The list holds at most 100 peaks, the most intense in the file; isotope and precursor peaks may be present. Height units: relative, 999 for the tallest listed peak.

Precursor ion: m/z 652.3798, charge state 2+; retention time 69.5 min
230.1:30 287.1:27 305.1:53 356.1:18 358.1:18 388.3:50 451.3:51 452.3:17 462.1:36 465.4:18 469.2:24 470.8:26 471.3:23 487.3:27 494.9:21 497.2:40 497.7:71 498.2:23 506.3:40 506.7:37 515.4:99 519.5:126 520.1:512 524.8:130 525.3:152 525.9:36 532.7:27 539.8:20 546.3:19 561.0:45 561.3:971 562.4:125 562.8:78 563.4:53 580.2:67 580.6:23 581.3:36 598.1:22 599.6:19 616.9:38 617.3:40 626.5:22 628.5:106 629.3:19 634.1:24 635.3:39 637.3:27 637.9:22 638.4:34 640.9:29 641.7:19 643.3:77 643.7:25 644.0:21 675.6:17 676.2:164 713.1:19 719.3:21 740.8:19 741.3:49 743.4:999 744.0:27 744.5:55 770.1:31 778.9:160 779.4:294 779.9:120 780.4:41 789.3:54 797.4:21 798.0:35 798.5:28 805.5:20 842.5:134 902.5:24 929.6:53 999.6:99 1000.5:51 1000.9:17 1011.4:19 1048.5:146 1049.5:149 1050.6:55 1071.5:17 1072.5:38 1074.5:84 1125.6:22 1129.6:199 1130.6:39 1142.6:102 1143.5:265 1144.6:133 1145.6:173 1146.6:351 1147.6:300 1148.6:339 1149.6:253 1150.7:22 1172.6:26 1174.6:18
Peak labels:
y(4)	462.1
y(5) +V	561.3
y(6) +D	676.2
y(8) +LL	902.5
b(2) +(+304.21)-PL	515.4
b(3) +L	628.5
b(4) +D	743.4
b(5) +V	842.5
b(6) +S	929.6
b(8) +AE	1129.6
y(2)-NH3	287.1
a(2)	487.3
y(5) 13C	562.4
b(3) 13C	629.3
b(8) 13C	1130.6
Best match: (+304.21)-PLLDVSAER, firm, 99%
Chemical formula: C51[13C]7H99N13[15N]2O18
Precursor mass error: -1.3 ppm
Share of listed intensity explained: 33%
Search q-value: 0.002
Species: Streptomyces formicae
Measured neutral mass: 1302.745 Da

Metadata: This one is from Streptomyces formicae. Recorded for this sample: material: whole-cell biomass; medium: SFM agar; time: 5 days growth. Digest: trypsin. Fragmentation by CID; spectra measured on Orbitrap Eclipse. MS2 resolution: low (0.5 m/z tolerance).